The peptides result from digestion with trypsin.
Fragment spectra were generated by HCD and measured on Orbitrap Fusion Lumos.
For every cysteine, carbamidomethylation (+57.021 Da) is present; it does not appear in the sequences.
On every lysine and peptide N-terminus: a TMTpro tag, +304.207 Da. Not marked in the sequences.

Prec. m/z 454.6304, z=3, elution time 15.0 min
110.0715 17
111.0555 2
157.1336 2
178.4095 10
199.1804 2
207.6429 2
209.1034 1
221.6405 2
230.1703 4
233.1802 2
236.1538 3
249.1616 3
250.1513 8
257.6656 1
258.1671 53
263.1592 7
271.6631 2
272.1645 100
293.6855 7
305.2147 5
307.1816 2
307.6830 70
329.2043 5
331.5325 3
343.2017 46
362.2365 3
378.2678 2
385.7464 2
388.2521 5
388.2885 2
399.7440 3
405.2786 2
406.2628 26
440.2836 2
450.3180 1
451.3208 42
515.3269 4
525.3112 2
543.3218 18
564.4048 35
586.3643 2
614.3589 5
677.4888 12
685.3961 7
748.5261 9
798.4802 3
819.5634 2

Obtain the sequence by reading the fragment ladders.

A neutral mass of 1360.869 Da follows from the precursor at m/z 454.6304 with charge 3+.

y-ion ladder, read starting at the C-terminus, from H2O plus a proton (19.018):
y1 451.3208: +432.3030 = K(+304.21)
y2 564.4048: +113.0840 = L/I
y3 677.4888: +113.0840 = L/I
y4 748.5261: +71.0373 = A
y5 819.5634: +71.0373 = A
Between the last y ion and the whole peptide (MH+): 542.31 = tentatively H + T, after taking off the terminal +304.21, order unknown

b ions read from the N-terminal end; the starting point is a proton (1.007):
b1 406.2628: +405.2555 = T with the terminal +304.21
b2 543.3218: +137.0590 = H
b3 614.3589: +71.0371 = A
b4 685.3961: +71.0372 = A
b5 798.4802: +113.0841 = L/I
Going from the last b ion to the whole peptide (MH+ minus water): 545.39 = tentatively K(+304.21) + L/I, order unknown

The match is the peptide THAALLK. Its calculated mass is 1360.869 Da. Telling L from I takes more than these masses.

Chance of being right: 99%
Peak assignments: 110.0715 imm H; 209.1034 internal HA; 263.1592 b2-18^2+; 272.1645 b2^2+; 305.2147 cleaved tag; 307.6830 b3^2+; 343.2017 b4^2+; 378.2678 a1; 399.7440 b5^2+; 406.2628 b1; 451.3208 y1; 515.3269 a2; 525.3112 b2-18; 543.3218 b2; 564.4048 y2; 586.3643 a3; 614.3589 b3; 677.4888 y3; 685.3961 b4; 748.5261 y4; 798.4802 b5; 819.5634 y5